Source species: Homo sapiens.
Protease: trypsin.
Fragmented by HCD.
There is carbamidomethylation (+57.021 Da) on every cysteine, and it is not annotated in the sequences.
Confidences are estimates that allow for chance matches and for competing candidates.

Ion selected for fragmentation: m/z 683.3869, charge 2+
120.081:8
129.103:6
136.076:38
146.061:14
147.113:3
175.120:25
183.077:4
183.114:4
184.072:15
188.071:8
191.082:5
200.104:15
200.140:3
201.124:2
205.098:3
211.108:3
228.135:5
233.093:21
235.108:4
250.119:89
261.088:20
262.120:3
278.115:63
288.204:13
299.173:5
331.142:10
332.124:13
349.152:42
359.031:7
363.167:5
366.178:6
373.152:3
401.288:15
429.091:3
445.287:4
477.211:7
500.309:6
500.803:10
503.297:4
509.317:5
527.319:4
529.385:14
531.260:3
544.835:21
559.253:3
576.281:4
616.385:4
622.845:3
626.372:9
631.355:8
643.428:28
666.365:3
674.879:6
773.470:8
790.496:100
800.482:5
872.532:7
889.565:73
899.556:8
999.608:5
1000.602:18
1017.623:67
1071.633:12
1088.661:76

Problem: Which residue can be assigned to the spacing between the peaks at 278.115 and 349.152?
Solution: The interval measures 71.037 and matches alanine (A), residue mass 71.037.

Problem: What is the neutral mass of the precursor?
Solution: Subtract 1.00728 from the m/z and multiply the result by 2: 1364.759 Da.

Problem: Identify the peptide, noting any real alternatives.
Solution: NYAQVFNKLIR
P(correct): 0.99

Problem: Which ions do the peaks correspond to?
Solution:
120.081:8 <immonium F>
129.103:6 <unknown>
136.076:38 <immonium Y>
146.061:14 <unknown>
147.113:3 <unknown>
175.120:25 <y1>
183.077:4 <unknown>
183.114:4 <unknown>
184.072:15 <unknown>
188.071:8 <unknown>
191.082:5 <unknown>
200.104:15 <int(AQ)>
200.140:3 <int(QV-CO)>
201.124:2 <unknown>
205.098:3 <unknown>
211.108:3 <unknown>
228.135:5 <int(QV)>
233.093:21 <unknown>
235.108:4 <int(YA)>
250.119:89 <a2>
261.088:20 <b2-NH3>
262.120:3 <int(FN)>
278.115:63 <b2>
288.204:13 <y2>
299.173:5 <int(AQV)>
331.142:10 <b3-H2O>
332.124:13 <b3-NH3>
349.152:42 <b3>
359.031:7 <unknown>
363.167:5 <int(YAQ)>
366.178:6 <unknown>
373.152:3 <unknown>
401.288:15 <y3>
429.091:3 <unknown>
445.287:4 <y7++>
477.211:7 <b4>
500.309:6 <unknown>
500.803:10 <y8-NH3++>
503.297:4 <int(FNKL)>
509.317:5 <y8++>
527.319:4 <unknown>
529.385:14 <y4>
531.260:3 <unknown>
544.835:21 <y9++>
559.253:3 <b5-NH3>
576.281:4 <b5>
616.385:4 <unknown>
622.845:3 <unknown>
626.372:9 <y10++>
631.355:8 <unknown>
643.428:28 <y5>
666.365:3 <unknown>
674.879:6 <parent-NH3++>
773.470:8 <y6-NH3>
790.496:100 <y6>
800.482:5 <unknown>
872.532:7 <y7-NH3>
889.565:73 <y7>
899.556:8 <unknown>
999.608:5 <unknown>
1000.602:18 <y8-NH3>
1017.623:67 <y8>
1071.633:12 <y9-NH3>
1088.661:76 <y9>